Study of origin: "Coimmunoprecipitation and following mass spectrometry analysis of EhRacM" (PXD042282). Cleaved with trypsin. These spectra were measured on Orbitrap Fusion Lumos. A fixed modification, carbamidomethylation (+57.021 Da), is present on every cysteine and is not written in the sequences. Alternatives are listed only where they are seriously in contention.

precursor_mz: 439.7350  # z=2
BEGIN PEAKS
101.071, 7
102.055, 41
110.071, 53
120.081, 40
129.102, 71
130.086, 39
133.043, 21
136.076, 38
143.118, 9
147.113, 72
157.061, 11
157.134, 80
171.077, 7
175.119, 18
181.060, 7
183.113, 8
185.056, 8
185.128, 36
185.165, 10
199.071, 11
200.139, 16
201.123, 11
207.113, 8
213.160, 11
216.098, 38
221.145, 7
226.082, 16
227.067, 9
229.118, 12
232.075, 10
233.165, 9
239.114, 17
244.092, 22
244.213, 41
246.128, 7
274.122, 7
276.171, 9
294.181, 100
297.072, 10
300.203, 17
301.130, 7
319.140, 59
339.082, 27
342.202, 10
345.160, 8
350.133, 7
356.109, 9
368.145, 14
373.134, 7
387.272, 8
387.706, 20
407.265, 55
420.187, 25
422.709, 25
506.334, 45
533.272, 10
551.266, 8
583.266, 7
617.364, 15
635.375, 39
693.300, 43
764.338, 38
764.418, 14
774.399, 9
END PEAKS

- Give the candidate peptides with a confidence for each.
  NEEVIFK
Estimated probability: 99%

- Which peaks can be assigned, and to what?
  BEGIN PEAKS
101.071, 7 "unassigned"
102.055, 41 "immonium E"
110.071, 53 "unassigned"
120.081, 40 "immonium F"
129.102, 71 "y1-H2O"
130.086, 39 "y1-NH3"
133.043, 21 "unassigned"
136.076, 38 "unassigned"
143.118, 9 "unassigned"
147.113, 72 "y1"
157.061, 11 "unassigned"
157.134, 80 "unassigned"
171.077, 7 "unassigned"
175.119, 18 "unassigned"
181.060, 7 "unassigned"
183.113, 8 "unassigned"
185.056, 8 "unassigned"
185.128, 36 "unassigned"
185.165, 10 "unassigned"
199.071, 11 "unassigned"
200.139, 16 "unassigned"
201.123, 11 "unassigned"
207.113, 8 "unassigned"
213.160, 11 "unassigned"
216.098, 38 "a2"
221.145, 7 "unassigned"
226.082, 16 "b2-H2O"
227.067, 9 "b2-NH3"
229.118, 12 "unassigned"
232.075, 10 "unassigned"
233.165, 9 "unassigned"
239.114, 17 "unassigned"
244.092, 22 "b2"
244.213, 41 "unassigned"
246.128, 7 "unassigned"
274.122, 7 "unassigned"
276.171, 9 "y2-H2O"
294.181, 100 "y2"
297.072, 10 "unassigned"
300.203, 17 "unassigned"
301.130, 7 "unassigned"
319.140, 59 "unassigned"
339.082, 27 "unassigned"
342.202, 10 "EVI internal"
345.160, 8 "unassigned"
350.133, 7 "unassigned"
356.109, 9 "b3-NH3"
368.145, 14 "unassigned"
373.134, 7 "b3"
387.272, 8 "unassigned"
387.706, 20 "unassigned"
407.265, 55 "y3"
420.187, 25 "unassigned"
422.709, 25 "unassigned"
506.334, 45 "y4"
533.272, 10 "unassigned"
551.266, 8 "unassigned"
583.266, 7 "unassigned"
617.364, 15 "y5-H2O"
635.375, 39 "y5"
693.300, 43 "unassigned"
764.338, 38 "unassigned"
764.418, 14 "y6"
774.399, 9 "unassigned"
END PEAKS

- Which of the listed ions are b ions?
  b2 and b3.